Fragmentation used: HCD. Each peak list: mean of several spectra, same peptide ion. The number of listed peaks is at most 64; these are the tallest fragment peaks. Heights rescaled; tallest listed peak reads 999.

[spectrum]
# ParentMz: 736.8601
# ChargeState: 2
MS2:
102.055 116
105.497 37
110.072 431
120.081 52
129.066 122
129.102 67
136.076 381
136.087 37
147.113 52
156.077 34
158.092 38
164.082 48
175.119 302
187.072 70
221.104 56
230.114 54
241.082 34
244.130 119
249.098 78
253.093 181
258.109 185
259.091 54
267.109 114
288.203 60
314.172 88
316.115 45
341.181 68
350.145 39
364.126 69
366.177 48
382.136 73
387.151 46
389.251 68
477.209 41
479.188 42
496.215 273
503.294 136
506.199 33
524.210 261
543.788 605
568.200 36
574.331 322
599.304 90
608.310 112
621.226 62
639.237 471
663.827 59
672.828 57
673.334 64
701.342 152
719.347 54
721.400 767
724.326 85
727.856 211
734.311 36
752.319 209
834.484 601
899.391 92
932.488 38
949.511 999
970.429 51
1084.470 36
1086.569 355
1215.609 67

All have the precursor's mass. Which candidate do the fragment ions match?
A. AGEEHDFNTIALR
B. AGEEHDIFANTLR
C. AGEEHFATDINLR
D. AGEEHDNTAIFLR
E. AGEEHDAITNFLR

The peptide is AGEEHDIFANTLR (B).

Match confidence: 99%
Fragment assignments: y1 = 175.119, y2 = 288.203, y3 = 389.251, y4 = 503.294, y5 = 574.331, y6 = 721.400, y7 = 834.484, y8 = 949.511, y9 = 1086.569, y9²⁺ = 543.788, y10 = 1215.609, y10²⁺ = 608.310, y11²⁺ = 672.828, y12²⁺ = 701.342, b2 = 129.066, b3 = 258.109, b4 = 387.151, b5 = 524.210, b6 = 639.237, b7 = 752.319, b8 = 899.391, b9 = 970.429, b10 = 1084.470, y1-NH3 = 158.092, y8-NH3 = 932.488, y10-H2O²⁺ = 599.304, y11-H2O²⁺ = 663.827, b5-H2O = 506.199, b6-H2O = 621.226, b7-H2O = 734.311, a3 = 230.114, a5 = 496.215, a7 = 724.326, precursor-H2O²⁺ = 727.856, int(GE) = 187.072, int(EE-H2O) = 241.082, int(EH-H2O) = 249.098, int(HD) = 253.093, int(EE) = 259.091, int(EH) = 267.109, int(GEE) = 316.115, int(EHD-H2O) = 364.126, int(HDI) = 366.177, int(EHD) = 382.136, immonium E = 102.055, immonium H = 110.072, immonium F = 120.081, y11²⁺+i = 673.334